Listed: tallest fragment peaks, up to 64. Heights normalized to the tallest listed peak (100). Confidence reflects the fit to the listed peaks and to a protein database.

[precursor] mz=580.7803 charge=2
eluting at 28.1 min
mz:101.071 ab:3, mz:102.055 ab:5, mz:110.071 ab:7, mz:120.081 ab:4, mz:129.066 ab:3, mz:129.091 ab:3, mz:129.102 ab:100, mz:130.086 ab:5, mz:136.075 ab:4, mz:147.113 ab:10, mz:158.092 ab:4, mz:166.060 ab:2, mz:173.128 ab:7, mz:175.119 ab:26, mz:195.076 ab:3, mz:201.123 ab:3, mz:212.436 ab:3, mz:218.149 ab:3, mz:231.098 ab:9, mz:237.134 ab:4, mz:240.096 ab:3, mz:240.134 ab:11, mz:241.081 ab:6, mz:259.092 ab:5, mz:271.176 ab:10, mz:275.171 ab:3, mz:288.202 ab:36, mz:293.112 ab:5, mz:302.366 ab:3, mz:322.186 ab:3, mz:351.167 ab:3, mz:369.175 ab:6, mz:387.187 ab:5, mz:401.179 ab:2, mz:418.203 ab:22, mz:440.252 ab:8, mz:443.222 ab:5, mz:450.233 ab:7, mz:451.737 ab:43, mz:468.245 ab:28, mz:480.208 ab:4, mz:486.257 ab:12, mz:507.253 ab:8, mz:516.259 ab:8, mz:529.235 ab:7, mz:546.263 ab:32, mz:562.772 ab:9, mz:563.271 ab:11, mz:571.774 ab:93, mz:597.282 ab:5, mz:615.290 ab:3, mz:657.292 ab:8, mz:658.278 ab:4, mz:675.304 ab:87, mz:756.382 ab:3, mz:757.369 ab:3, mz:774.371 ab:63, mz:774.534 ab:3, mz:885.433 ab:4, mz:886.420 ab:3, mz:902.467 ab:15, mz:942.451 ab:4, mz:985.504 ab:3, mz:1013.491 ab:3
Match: EEKVEQGGER (confident)
Modified residues: none
Elemental formula: C46H77N15O20
Theoretical neutral mass: 1159.5469 Da
Mass error: -0.8 ppm
Matched intensity: 63%
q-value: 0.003
Observed mass: 1159.546 Da
Specificity: one end was not made by the enzyme
Annotated peaks:
571.774: precursor-H2O^2+
675.304: y(6)
774.371: y(7)
451.737: y(8)^2+
546.263: y(5)
468.245: b(4)-H2O
175.119: y(1)
418.203: y(4)
902.467: y(8)
486.257: b(4)
231.098: a(2)
516.259: y(9)^2+
507.253: y(9)-H2O^2+
657.292: y(6)-H2O
529.235: y(5)-NH3
369.175: b(3)-H2O
241.081: b(2)-H2O
102.055: a(1)
597.282: b(5)-H2O
387.187: b(3)
443.222: y(8)-NH3^2+
259.092: b(2)
158.092: y(1)-NH3
885.433: y(8)-NH3
658.278: y(6)-NH3
101.071: imm Q
1013.491: y(9)-H2O
401.179: y(4)-NH3

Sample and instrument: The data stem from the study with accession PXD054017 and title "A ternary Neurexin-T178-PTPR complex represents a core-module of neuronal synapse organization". Species listed for the study: Mus musculus and Rattus norvegicus. The sample: material: brain membrane fraction; treatment: none (input membranes); method: Q Exactive HF-X, HCD top25. The proteins underwent trypsin digestion. Fragmentation | HCD.